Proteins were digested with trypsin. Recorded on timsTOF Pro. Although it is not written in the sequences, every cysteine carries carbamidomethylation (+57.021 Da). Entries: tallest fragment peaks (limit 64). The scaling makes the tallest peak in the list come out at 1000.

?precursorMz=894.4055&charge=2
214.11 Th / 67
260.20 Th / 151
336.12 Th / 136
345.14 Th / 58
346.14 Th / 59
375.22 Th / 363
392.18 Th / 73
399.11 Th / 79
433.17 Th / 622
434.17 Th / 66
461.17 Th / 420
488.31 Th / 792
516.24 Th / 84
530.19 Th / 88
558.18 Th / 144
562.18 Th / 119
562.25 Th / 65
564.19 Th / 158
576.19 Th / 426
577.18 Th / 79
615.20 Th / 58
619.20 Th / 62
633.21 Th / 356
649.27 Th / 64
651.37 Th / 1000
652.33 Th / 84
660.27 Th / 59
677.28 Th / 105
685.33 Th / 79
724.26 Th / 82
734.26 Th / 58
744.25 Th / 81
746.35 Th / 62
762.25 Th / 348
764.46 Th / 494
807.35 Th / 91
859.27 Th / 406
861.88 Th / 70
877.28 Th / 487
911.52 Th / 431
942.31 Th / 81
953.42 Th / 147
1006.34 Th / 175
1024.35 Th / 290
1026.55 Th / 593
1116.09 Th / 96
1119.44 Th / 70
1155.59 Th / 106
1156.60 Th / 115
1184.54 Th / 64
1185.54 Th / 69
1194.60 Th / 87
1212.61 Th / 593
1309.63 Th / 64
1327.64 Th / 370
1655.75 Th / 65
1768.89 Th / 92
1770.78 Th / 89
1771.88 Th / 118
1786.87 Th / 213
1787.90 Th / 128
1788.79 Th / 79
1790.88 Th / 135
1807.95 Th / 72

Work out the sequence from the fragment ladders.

The neutral mass of the precursor (m/z 894.4055, 2+) is 1786.796 Da.

Take water plus a proton (19.018) as the start and read the y series from the C-terminus:
y2 260.20: +241.18 = perhaps K + L/I (order unknown)
y3 375.22: +115.02 = D
y4 488.31: +113.09 = L/I
y5 651.37: +163.06 = Y
y6 764.46: +113.09 = L/I
y7 911.52: +147.06 = F
y8 1026.55: +115.03 = D
y9 1155.59: +129.04 = E
y10 1212.61: +57.02 = G
y11 1327.64: +115.03 = D
From the final y ion to the full peptide (MH+): 460.16 = a gap, not read here

Series: b; read from: N-terminus; start: a proton (1.007):
b? 461.17: +460.16 = a gap, not read here
b? 576.19: +115.02 = D
b? 633.21: +57.02 = G
b? 762.25: +129.04 = E
b? 877.28: +115.03 = D
b? 1024.35: +147.07 = F

Reading, N- to C-terminus: {460.16}DGEDFLYLD{241.18} (unresolved stretches are given as masses). Mass does not tell L from I, so L stands for either.

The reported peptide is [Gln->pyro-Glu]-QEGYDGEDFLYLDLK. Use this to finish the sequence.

Gap 460.16 -> [Gln->pyro-Glu]-QEGY (460.159)
Gap 241.18 -> LK (241.179)
Peptide mass: 1786.794 Da (calculated).

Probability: 99%
Fragment ions: y2 260.20, int. GYD 336.12, y3 375.22, int. YLD 392.18, a4 433.17, b4 461.17, y4 488.31, b5-H2O 558.18, b5 576.19, b6-H2O 615.20, b6 633.21, y5 651.37, a7 734.26, b7-H2O 744.25, b7 762.25, y6 764.46, b8-H2O 859.27, b8 877.28, y7 911.52, b9-H2O 1006.34, b9 1024.35, y8 1026.55, y9 1155.59, y9+i 1156.60, y10-H2O 1194.60, y10 1212.61, y11-H2O 1309.63, y11 1327.64